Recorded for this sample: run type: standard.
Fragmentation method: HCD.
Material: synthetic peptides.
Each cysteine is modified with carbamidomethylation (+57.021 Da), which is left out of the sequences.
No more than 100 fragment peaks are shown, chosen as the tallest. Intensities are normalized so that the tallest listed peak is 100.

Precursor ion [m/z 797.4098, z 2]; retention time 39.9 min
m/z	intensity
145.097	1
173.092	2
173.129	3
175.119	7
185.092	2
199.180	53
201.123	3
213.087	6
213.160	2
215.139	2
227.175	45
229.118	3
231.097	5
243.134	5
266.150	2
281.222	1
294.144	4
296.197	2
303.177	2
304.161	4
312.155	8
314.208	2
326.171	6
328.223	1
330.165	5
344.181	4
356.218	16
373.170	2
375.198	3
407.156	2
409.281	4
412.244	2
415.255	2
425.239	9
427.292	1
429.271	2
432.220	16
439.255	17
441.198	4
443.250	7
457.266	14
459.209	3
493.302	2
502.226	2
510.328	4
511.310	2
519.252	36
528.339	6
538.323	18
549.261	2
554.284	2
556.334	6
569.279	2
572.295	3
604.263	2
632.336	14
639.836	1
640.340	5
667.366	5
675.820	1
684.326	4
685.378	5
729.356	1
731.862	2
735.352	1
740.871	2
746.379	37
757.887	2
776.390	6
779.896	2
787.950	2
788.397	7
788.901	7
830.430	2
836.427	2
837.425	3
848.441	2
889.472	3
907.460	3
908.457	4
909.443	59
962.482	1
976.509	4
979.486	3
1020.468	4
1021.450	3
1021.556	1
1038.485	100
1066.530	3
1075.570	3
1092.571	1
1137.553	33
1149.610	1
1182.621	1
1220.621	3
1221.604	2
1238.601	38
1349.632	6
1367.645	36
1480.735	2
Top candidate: LLETVEYNISGAER
Probability correct: 99%
Modified residues: none
Calculated mass: 1592.8046 Da
Precursor mass error: +0.3 ppm
Cleavages seen: 13 of 13
Order not shown by the fragments: none
Peak identities:
173.129	internal TV-CO
175.119	y1
199.180	a2
201.123	internal TV
213.087	internal ET-H2O
215.139	internal LE-CO
227.175	b2
229.118	internal VE
231.097	internal ET
243.134	internal LE
304.161	y2
312.155	internal ETV-H2O
326.171	internal LET-H2O
328.223	a3
330.165	internal ETV
344.181	internal LET
356.218	b3
375.198	y3
407.156	internal EYN
429.271	a4
432.220	y4
439.255	b4-H2O
443.250	internal LETV
457.266	b4
459.209	internal ETVE
502.226	y5-NH3
519.252	y5
528.339	a5
538.323	b5-H2O
556.334	b5
569.279	y10 2+
632.336	y6
667.366	b6-H2O
684.326	y12 2+
685.378	b6
729.356	y7-NH3
731.862	y13-H2O 2+
740.871	y13 2+
746.379	y7
788.397	precursor-H2O 2+
788.901	precursor-NH3 2+
830.430	b7-H2O
848.441	b7
909.443	y8
962.482	b8
1020.468	y9-H2O
1021.450	y9-NH3
1038.485	y9
1075.570	b9
1137.553	y10
1238.601	y11
1349.632	y12-H2O
1367.645	y12
1480.735	y13